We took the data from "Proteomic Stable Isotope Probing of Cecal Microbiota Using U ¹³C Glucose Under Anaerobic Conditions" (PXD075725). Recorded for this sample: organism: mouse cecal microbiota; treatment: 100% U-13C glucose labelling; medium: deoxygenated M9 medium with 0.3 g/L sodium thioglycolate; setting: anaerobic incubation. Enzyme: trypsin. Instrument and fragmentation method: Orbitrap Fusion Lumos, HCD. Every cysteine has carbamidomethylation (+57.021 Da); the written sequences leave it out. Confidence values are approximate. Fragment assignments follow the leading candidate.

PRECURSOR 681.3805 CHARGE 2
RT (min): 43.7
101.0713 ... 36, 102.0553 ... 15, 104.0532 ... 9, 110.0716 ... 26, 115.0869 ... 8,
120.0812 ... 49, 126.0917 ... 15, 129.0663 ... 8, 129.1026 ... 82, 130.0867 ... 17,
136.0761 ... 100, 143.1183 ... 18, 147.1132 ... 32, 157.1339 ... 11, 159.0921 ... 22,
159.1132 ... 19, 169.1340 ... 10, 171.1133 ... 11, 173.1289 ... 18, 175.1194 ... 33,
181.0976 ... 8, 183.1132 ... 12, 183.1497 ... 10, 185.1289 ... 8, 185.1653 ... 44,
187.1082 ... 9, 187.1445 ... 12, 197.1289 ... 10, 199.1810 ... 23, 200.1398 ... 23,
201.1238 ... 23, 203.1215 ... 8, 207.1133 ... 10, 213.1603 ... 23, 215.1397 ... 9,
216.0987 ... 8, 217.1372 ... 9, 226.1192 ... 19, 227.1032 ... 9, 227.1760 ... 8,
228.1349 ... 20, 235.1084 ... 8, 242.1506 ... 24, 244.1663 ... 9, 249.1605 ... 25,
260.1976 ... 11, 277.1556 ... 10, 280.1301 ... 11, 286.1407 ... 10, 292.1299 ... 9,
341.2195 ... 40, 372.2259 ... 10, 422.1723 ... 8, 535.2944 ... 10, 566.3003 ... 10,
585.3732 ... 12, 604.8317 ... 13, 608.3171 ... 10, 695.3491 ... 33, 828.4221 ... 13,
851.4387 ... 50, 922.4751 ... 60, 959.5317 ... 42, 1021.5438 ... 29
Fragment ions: 175.1194 y1 +R | 608.3171 y6 | 695.3491 y7 +S | 851.4387 y9 +GV | 922.4751 y10 +A | 1021.5438 y11 +V | 213.1603 b2 +VL | 341.2195 b3 +Q | 566.3003 y12-H2O++ | 185.1653 a2 | 216.0987 internal-SAG | 228.1349 internal-VAG | 101.0713 imm(Q) | 120.0812 imm(F)
Sequence: VLQVAGVSAGFGTR (99%)
Precursor mass error: +0.1 ppm; Share of listed intensity explained: 34%; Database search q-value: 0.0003; Neutral mass: 1360.746 Da